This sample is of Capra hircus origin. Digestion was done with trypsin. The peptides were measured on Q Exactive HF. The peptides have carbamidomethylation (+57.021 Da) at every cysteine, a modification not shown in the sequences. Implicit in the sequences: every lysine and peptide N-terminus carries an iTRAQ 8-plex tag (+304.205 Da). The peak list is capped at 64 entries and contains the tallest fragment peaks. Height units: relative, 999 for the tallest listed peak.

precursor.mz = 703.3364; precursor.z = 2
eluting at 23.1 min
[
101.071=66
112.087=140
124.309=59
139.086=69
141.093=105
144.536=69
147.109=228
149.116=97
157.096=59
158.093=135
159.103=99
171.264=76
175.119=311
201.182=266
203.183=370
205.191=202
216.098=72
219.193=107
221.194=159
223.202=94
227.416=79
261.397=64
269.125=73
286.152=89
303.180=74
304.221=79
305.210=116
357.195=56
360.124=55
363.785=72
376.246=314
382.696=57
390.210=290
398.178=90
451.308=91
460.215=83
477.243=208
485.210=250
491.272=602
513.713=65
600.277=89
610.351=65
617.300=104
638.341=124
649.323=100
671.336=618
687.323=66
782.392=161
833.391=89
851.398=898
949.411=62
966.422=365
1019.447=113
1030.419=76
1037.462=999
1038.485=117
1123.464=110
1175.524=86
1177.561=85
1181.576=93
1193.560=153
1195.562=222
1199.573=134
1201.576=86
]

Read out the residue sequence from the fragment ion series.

With m/z 703.3364 and charge 2+, the precursor has a neutral mass of 1404.658 Da.

y ions: C-terminus first, starting mass water plus a proton (19.018):
y1 175.119: +156.101 = R
y2 303.180: +128.061 = Q
y3 390.210: +87.030 = S
y4 477.243: +87.033 = S
y(n) 1030.419: +553.176 = residues not identified by this step
MH+ exceeds the last y ion by 375.25, corresponding to A with the terminal +304.21

Starting from a proton (1.007), the b series reads from the N-terminus:
b1 376.246: +375.239 = A with the terminal +304.21
b2 491.272: +115.026 = D
b3 638.341: +147.069 = F
b5 782.392: +144.051 = a gap (could be G + S, in either order)

Joining the ladders at b 782.392 and y 477.243: 147.04 = M(+15.99)

Partial sequence: ADF[144.051]M(ox)SSQR.

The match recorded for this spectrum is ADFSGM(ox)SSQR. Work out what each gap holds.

- SG: calculated 144.053, observed 144.051
Whole peptide: calculated 1404.661 Da, measured 1404.658.

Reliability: confident, 99%
Peak assignments: immonium Q = 101.071, immonium R-NH3 = 112.087, y1-NH3 = 158.093, y1 = 175.119, y2-NH3 = 286.152, y2 = 303.180, tag ion = 305.210, b1 = 376.246, y3 = 390.210, y4-NH3 = 460.215, y4 = 477.243, b2 = 491.272, a3 = 610.351, y6-CH4SO = 617.300, b3 = 638.341, precursor-CH4SO^2 = 671.336, b5 = 782.392, y8-CH4SO = 851.398, y9-CH4SO = 966.422, y9 = 1030.419